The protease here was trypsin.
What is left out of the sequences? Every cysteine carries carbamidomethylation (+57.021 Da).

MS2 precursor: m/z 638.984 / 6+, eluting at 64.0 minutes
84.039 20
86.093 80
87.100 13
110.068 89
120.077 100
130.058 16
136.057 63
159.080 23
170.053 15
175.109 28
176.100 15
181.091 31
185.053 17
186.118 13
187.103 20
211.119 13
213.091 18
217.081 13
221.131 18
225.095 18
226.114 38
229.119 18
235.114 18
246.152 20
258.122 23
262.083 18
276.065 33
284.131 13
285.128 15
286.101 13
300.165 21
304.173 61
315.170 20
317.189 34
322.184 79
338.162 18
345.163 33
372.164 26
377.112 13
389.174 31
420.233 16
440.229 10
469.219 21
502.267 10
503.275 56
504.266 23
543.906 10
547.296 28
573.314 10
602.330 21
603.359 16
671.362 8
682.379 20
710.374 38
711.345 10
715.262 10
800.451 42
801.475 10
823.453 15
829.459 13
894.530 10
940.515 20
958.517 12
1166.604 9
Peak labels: 110.068 (H immonium), 246.152 (y2), 300.165 (y3-NH3), 304.173 (b3-H2O), 317.189 (y3), 322.184 (b3), 372.164 (internal SHF), 377.112 (internal TCD), 502.267 (internal PQYL), 503.275 (y4), 547.296 (b5), 602.330 (y5), 710.374 (b6), 800.451 (y7), 823.453 (b7), 940.515 (y9-H2O), 958.517 (y9)
Proposed sequence: AIHPQYLAQQISHFADEDAIFTCDVGTPTVWAAR (prob. 0.90)
Formula: C172H254N46O52S
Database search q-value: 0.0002
Order not shown by the fragments: A1-H3, P4-Q5, A8-V25, G26-T27, P28-T29, A33-R34